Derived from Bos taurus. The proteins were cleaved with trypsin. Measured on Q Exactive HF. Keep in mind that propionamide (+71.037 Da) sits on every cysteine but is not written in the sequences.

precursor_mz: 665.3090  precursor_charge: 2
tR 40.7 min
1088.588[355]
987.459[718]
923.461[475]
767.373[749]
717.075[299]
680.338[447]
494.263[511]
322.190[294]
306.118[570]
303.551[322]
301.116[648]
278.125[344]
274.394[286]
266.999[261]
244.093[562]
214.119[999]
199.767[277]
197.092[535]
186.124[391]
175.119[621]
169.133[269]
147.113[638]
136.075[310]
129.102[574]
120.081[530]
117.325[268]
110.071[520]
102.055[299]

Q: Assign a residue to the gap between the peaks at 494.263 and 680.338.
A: They sit 186.075 apart, and that matches tryptophan (W) (residue mass 186.079).

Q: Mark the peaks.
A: [(147.113, "y(1) +K"), (494.263, "y(4) +TM[Oxidation]V"), (680.338, "y(5) +W"), (767.373, "y(6) +S"), (987.459, "y(8) +GY"), (214.119, "b(2) +VN"), (129.102, "y(1)-H2O"), (923.461, "y(8)-CH4SO"), (197.092, "b(2)-NH3"), (186.124, "a(2)"), (244.093, "int. NE"), (301.116, "int. NEG"), (102.055, "Imm-E"), (136.075, "Imm-Y")]

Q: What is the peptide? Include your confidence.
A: VNEGYSWTM[Oxidation]VK
Certainty: 0.99